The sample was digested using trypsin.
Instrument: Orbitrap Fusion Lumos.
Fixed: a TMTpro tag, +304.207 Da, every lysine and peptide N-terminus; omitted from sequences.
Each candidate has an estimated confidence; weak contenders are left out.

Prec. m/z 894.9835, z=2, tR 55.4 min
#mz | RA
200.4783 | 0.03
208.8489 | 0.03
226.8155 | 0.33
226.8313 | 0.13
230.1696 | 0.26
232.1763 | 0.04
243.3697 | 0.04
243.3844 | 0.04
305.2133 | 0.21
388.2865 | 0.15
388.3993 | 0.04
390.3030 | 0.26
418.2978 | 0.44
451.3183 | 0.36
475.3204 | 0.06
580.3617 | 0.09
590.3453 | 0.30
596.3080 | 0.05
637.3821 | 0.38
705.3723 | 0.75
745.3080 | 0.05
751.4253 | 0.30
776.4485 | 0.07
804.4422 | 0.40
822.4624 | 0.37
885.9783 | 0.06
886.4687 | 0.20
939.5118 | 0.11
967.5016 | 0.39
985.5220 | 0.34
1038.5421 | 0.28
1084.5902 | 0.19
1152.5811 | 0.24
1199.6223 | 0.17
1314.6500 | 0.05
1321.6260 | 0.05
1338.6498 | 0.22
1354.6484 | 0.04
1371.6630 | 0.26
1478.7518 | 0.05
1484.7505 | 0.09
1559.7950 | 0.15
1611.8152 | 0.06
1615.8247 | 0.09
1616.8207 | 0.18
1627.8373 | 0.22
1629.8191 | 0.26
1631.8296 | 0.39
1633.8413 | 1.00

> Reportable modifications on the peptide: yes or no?
None.

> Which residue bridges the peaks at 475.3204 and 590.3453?
The gap is 115.0249, which matches aspartate (D), residue mass 115.0269.

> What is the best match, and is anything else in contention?
IGDDVYANGEK
Assignment confidence: 0.99

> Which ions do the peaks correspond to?
y1 (451.3183); y2 (580.3617); y3 (637.3821); y4 (751.4253); y5 (822.4624); y6 (985.5220); y7 (1084.5902); y8 (1199.6223); y9 (1314.6500); y10 (1371.6630); b1 (418.2978); b2 (475.3204); b3 (590.3453); b4 (705.3723); b5 (804.4422); b6 (967.5016); b7 (1038.5421); b8 (1152.5811); b10 (1338.6498); y10-17 (1354.6484); b10-17 (1321.6260); a1 (390.3030); a5 (776.4485); a6 (939.5118); p-18^2 (885.9783); p-17^2 (886.4687); whole tag (305.2133)

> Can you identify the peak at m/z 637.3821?
That peak, m/z 637.3821, is y3: the last 3 residues (GEK), charge 1+.

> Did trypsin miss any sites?
Count: 0.

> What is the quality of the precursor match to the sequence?
Against the calculated m/z of 894.9848, the error is -1.5 ppm.